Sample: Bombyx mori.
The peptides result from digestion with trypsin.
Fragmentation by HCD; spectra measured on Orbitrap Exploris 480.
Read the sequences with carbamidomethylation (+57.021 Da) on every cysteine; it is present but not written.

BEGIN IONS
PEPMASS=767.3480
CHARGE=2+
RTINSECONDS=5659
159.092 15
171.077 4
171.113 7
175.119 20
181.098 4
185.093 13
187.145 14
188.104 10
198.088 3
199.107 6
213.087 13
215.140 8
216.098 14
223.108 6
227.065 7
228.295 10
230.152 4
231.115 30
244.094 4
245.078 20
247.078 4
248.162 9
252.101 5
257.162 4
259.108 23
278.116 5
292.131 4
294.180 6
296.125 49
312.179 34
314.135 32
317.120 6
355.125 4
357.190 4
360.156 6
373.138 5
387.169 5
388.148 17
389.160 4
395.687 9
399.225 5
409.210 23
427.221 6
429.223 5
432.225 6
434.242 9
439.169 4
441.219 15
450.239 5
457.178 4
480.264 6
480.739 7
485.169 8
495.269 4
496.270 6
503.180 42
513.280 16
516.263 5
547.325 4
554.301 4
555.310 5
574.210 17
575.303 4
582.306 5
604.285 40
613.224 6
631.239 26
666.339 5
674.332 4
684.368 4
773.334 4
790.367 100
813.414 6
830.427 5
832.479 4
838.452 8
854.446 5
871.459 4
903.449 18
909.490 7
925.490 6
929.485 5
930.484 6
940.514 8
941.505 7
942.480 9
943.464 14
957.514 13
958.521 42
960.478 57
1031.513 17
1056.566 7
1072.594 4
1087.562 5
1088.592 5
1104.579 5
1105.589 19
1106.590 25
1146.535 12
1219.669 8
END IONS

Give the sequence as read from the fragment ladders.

The 2+ precursor at m/z 767.3480 corresponds to a neutral mass of 1532.681 Da.

y ions: C-terminus first, starting mass water plus a proton (19.018):
y1 175.119: +156.101 = R
y2 312.179: +137.060 = H
y3 441.219: +129.040 = E
y4 604.285: +163.066 = Y
y5 790.367: +186.082 = W
y6 903.449: +113.082 = L/I
y7 960.478: +57.029 = G
y8 1031.513: +71.035 = A
y9 1146.535: +115.022 = D
Intact peptide (MH+) less the final y ion: 387.15 = an unassigned stretch

We read the b series from the N-terminus, starting from a proton (1.007):
b2 259.108: +258.101 = tentatively E + E
b3 388.148: +129.040 = E
b4 503.180: +115.032 = D
b5 574.210: +71.030 = A
b6 631.239: +57.029 = G

Partial sequence: [258.101 Da]EDAGLWYEHR. L = Leu or Ile.

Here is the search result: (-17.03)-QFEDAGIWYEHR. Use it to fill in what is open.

Gap 258.101 -> (-17.03)-QF (258.100)
Total: 1532.668 Da calculated, 1532.681 Da from the precursor.

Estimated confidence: high
Fragment matches: 175.119: y1, 312.179: y2, 441.219: y3, 604.285: y4, 790.367: y5, 903.449: y6, 960.478: y7, 480.739: y7++, 1031.513: y8, 516.263: y8++, 1146.535: y9, 259.108: b2, 388.148: b3, 503.180: b4, 574.210: b5, 631.239: b6, 773.334: y5-NH3, 485.169: b4-H2O, 613.224: b6-H2O, 231.115: a2, 360.156: a3, 171.113: int GI, 227.065: int ED-H2O, 244.094: int DAG, 245.078: int ED, 357.190: int GIW, 373.138: int EDAG, 159.092: Imm-W
Likely also present: DPTLFPSFIHTQK (2+), giving 213.087: b2, 314.135: b3, 427.221: b4, 513.280: y4, 957.514: y8, 1104.579: y9